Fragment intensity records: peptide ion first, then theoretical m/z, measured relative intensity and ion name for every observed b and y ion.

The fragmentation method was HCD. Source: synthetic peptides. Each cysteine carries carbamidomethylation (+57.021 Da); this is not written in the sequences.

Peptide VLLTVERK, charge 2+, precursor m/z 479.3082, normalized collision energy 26
```
'147.113': 1 [y1]
'213.160': 63 [b2]
'303.214': 7 [y2]
'316.690': 3 [y5 2+]
'326.244': 8 [b3]
'373.232': 57 [y6 2+]
'427.292': 3 [b4]
'429.774': 33 [y7 2+]
'432.257': 8 [y3]
'531.325': 18 [y4]
'632.373': 64 [y5]
'655.403': 1 [b6]
'745.457': 100 [y6]
'811.504': 2 [b7]
'858.541': 9 [y7]
```

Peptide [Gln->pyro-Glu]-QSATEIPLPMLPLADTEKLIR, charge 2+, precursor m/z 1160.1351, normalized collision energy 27
```
'175.119': 7 [y1]
'288.203': 3 [y2]
'371.156': 24 [b4]
'401.287': 3 [y3]
'500.199': 100 [b5]
'529.382': 4 [y4]
'578.340': 2 [y10 2+]
'613.283': 55 [b6]
'634.882': 2 [y11 2+]
'710.336': 9 [b7]
'748.929': 27 [y13 2+]
'759.472': 8 [y6]
'823.420': 5 [b8]
'853.997': 28 [y15 2+]
'874.499': 3 [y7]
'910.539': 4 [y16 2+]
'945.536': 2 [y8]
'1058.620': 1 [y9]
'1155.673': 30 [y10]
'1268.757': 4 [y11]
'1399.798': 1 [y12]
'1496.850': 20 [y13]
'1706.987': 22 [y15]
```

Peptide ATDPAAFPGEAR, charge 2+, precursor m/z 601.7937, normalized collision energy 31
```
'173.092': 7 [b2]
'175.119': 3 [y1]
'246.156': 14 [y2]
'288.119': 7 [b3]
'338.674': 2 [y6 2+]
'385.172': 4 [b4]
'432.220': 4 [y4]
'456.209': 6 [b5]
'458.238': 69 [y9 2+]
'515.751': 4 [y10 2+]
'527.246': 9 [b6]
'529.273': 100 [y5]
'674.314': 6 [b7]
'676.341': 66 [y6]
'747.378': 58 [y7]
'818.416': 35 [y8]
'915.468': 70 [y9]
'1030.495': 14 [y10]
```

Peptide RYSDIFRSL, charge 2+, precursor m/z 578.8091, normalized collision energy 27
```
'132.102': 5 [y1]
'219.134': 16 [y2]
'320.172': 2 [b2]
'469.746': 40 [b7 2+]
'513.262': 14 [b8 2+]
'635.388': 100 [y5]
'750.414': 4 [y6]
'782.383': 16 [b6]
'837.446': 14 [y7]
'1000.510': 27 [y8]
```

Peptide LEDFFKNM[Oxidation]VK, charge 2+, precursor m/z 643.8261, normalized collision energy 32
```
'147.113': 35 [y1]
'243.134': 63 [b2]
'246.181': 8 [y2]
'318.181': 10 [y5 2+]
'358.161': 51 [b3]
'391.715': 8 [y6 2+]
'393.217': 28 [y3]
'465.249': 9 [y7 2+]
'522.763': 11 [y8 2+]
'587.284': 10 [y9 2+]
'635.354': 52 [y5]
'652.298': 7 [b5]
'782.423': 48 [y6]
'929.491': 37 [y7]
'1044.518': 100 [y8]
'1173.561': 26 [y9]
```

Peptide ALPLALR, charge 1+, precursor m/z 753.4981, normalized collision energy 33
```
'175.119': 87 [y1]
'185.128': 8 [b2]
'282.181': 100 [b3]
'288.203': 10 [y2]
'359.240': 8 [y3]
'395.265': 41 [b4]
'466.302': 41 [b5]
'569.377': 25 [y5]
'579.386': 10 [b6]
```